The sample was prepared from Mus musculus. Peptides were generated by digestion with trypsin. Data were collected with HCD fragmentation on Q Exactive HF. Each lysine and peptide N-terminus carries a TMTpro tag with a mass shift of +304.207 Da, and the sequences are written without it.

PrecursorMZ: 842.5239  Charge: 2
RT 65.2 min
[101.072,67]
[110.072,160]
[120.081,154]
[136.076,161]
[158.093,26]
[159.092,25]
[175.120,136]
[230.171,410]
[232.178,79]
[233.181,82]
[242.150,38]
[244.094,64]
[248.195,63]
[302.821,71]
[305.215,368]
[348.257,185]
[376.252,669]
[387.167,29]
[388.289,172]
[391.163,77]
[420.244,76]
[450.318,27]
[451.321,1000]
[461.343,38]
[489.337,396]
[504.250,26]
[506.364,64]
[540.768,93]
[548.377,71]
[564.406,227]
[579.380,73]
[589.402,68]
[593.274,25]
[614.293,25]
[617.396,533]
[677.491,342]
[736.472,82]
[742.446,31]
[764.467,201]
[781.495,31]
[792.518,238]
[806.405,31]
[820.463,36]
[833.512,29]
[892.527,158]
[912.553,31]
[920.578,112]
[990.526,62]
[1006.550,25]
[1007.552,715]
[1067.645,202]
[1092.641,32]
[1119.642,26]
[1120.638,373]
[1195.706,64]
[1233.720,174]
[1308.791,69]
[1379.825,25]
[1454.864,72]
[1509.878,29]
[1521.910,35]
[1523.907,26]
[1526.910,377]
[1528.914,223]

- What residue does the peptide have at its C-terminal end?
  K = lysine.

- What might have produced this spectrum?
  ALQFQDLIK - very high, 99%

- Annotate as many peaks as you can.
  101.072 imm. Q
120.081 imm. F
242.150 int(LQ)
244.094 int(QD)
305.215 intact tag
348.257 a1
376.252 b1
391.163 int(FQD)
451.321 y1
461.343 a2
489.337 b2
504.250 int(FQDL)
564.406 y2
589.402 a3
617.396 b3
677.491 y3
736.472 a4
764.467 b4
792.518 y4
833.512 precursor-H2O^2
892.527 b5
920.578 y5
990.526 b6-NH3
1007.552 b6
1067.645 y6
1092.641 a7
1120.638 b7
1195.706 y7
1233.720 b8
1308.791 y8

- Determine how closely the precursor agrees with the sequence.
  Referenced to the computed m/z of 842.5181, the error is +6.9 ppm.

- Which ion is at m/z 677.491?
  The signal at m/z 677.491 is annotated y3: the last 3 residues (LIK), charge 1+.